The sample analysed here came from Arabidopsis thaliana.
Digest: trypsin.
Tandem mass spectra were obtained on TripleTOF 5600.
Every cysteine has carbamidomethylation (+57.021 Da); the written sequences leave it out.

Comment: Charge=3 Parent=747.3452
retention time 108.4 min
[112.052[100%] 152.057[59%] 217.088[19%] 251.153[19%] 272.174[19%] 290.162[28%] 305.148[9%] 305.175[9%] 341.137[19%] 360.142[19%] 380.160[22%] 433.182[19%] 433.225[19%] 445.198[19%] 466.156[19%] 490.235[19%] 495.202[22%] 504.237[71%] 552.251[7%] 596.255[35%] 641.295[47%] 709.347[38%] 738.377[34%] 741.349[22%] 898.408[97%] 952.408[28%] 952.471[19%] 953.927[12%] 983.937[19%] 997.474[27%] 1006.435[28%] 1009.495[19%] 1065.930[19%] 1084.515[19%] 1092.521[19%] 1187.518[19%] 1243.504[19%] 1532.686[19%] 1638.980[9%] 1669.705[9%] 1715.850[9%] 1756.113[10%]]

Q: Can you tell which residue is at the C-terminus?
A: Lysine (K).

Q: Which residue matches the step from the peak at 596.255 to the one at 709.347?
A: The distance between the peaks is 113.092, which fits the residue mass of leucine or isoleucine (L/I), 113.084.

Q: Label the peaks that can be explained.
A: 504.24 = y(5) | 641.30 = y(6) +H | 898.41 = y(8) +QE | 997.47 = y(9) +V | 1084.52 = y(10) +S | 983.94 = y(19)^2 | 596.26 = b(5) | 709.35 = b(6) +L | 433.23 = b(8)^2 +VG | 952.47 = b(9) +S | 1009.50 = b(10) +G | 490.24 = y(9)-H2O^2 | 1092.52 = b(11)-CH4SO | 741.35 = prec-H2O^3 | 251.15 = int. HL

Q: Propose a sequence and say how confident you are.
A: ICANHLVGSGM[Oxidation]SVQEHAGNDK
Confidence: very strong, 99%

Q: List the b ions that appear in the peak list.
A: b5, b6, b8, b9 and b10.

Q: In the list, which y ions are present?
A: y5, y6, y8, y9, y10 and y19.